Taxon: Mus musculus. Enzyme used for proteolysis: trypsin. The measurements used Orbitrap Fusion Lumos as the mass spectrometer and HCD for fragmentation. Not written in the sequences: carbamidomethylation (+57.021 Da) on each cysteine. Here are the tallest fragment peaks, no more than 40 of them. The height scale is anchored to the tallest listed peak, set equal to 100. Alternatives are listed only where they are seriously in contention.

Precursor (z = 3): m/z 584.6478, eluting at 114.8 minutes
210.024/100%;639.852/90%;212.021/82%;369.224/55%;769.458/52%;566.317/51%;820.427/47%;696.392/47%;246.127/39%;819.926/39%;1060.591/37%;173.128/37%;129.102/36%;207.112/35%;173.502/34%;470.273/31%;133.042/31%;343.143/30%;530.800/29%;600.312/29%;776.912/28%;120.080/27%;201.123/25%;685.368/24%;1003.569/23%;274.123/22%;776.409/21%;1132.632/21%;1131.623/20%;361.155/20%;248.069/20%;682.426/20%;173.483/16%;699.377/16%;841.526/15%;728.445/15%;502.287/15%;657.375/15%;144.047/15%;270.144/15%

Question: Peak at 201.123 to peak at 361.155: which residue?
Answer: The two peaks differ by 160.032; this matches cysteine (C) with carbamidomethylation, residue mass 160.031.

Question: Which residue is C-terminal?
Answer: That is arginine (R).

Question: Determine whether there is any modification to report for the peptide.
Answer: No modification to report.

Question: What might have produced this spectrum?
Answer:
#1 LSCLFAGPHSVLTPPR (very high)

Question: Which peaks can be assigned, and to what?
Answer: 120.080 (imm F) | 133.042 (imm C(cam)) | 173.128 (a2) | 201.123 (b2) | 246.127 (internal-CL-CO) | 248.069 (internal-SC) | 274.123 (internal-CL) | 343.143 (b3-H2O) | 361.155 (b3) | 369.224 (y3) | 470.273 (y4) | 502.287 (y9^2) | 530.800 (y10^2) | 566.317 (y11^2) | 639.852 (y12^2) | 682.426 (y6) | 696.392 (y13^2) | 769.458 (y7) | 776.409 (y14^2) | 776.912 (y14^2 13C) | 819.926 (y15^2) | 820.427 (y15^2 13C) | 1003.569 (y9) | 1060.591 (y10) | 1131.623 (y11) | 1132.632 (y11 13C)

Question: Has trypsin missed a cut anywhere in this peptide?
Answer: It has none.